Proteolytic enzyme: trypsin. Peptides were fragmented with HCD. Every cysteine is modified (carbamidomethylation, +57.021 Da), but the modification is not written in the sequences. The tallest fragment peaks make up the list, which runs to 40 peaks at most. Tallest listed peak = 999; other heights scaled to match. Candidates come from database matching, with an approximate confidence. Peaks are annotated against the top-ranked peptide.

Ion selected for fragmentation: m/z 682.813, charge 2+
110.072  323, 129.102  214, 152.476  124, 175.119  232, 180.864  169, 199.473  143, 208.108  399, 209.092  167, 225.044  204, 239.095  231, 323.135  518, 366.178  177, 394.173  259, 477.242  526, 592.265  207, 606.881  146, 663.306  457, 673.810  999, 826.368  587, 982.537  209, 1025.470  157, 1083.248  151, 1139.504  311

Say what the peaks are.
175.119 y1 +R | 477.242 y4 +SQS | 592.265 y5 +D | 663.306 y6 +A | 826.368 y7 +Y | 1025.470 y9 +AQ | 1139.504 y10 +N | 208.108 b2-H2O | 209.092 b2-NH3 | 323.135 b3-NH3 | 394.173 b4-NH3 | 673.810 precursor-H2O²⁺

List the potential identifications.
#1 QPNAQYADSQSR (0.99)

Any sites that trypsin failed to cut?
No missed sites.

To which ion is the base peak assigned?
The signal at m/z 673.810 corresponds to precursor-H2O²⁺, namely the whole peptide after loss of water.